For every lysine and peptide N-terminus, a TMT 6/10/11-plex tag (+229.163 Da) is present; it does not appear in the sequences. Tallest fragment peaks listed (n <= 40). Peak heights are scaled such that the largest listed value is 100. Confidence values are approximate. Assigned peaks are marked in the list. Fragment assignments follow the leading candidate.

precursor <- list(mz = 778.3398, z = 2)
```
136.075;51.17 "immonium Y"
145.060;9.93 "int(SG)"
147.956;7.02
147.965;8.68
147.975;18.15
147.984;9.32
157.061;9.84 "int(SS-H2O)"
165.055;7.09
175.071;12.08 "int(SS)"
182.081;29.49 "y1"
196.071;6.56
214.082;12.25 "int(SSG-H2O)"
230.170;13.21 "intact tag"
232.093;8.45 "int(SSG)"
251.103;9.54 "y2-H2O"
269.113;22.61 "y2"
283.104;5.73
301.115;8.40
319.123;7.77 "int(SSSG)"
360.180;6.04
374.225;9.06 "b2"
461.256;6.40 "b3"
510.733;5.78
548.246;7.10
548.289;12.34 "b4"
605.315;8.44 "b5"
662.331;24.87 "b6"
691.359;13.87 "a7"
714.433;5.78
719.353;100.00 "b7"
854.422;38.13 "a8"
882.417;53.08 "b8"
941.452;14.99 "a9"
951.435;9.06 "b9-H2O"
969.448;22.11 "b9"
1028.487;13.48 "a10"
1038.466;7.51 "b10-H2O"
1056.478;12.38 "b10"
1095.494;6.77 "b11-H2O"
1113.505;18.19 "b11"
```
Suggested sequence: GSSSGGGYSSGSSSY - confident, 99%
Modifications: only the fixed ones | Molecular formula: C60[13C]4H95N16[15N]O28 | Theoretical neutral mass: 1554.6637 Da | Precursor error: +0.9 ppm | Bond coverage: 12 of 14 | Species: Homo sapiens | Cleavage: one end was not made by the enzyme

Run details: Source species: Canis lupus familiaris. Sample conditions: strain: MDCK-II. Protease used: trypsin. What were the spectra measured on? Orbitrap Fusion Lumos.